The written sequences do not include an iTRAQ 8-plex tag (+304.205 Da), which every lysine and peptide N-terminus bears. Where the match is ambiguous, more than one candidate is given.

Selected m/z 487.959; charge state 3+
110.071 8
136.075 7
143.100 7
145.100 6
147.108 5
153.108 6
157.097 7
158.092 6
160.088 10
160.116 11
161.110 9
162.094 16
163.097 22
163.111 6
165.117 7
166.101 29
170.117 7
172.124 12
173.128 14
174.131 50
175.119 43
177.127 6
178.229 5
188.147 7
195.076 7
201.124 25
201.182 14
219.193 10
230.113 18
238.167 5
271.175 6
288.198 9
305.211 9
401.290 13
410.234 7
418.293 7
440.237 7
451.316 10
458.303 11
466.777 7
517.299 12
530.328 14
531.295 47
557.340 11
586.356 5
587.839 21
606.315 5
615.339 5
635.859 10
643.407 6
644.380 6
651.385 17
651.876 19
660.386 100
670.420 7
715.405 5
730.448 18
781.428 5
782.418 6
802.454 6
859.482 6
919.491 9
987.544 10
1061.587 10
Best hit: R(me)QESLELIR - 0.90
Cleavages seen: 8 of 8; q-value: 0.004; Precursor neutral mass: 1460.855 Da
Fragment assignments:
y1 175.119
y2 288.198
y3 401.290
y4 530.328
y5 643.407
y6 730.448
y7 859.482
y8 987.544
b1^2 238.167
b4^2 410.234
b5^2 466.777
b6 1061.587
b6^2 531.295
b7^2 587.839
b8^2 644.380
y1-17 158.092
y2-17 271.175
b2-17 586.356
b3-17 715.405
b8-17^2 635.859
cleaved tag 305.211

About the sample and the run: The sample was prepared from Bos taurus. Recorded for this sample: material: serum; extract: abundant protein depletion (ProteoMiner), tryptic peptides. Cleaved with trypsin. Instrument: LTQ Orbitrap, HCD.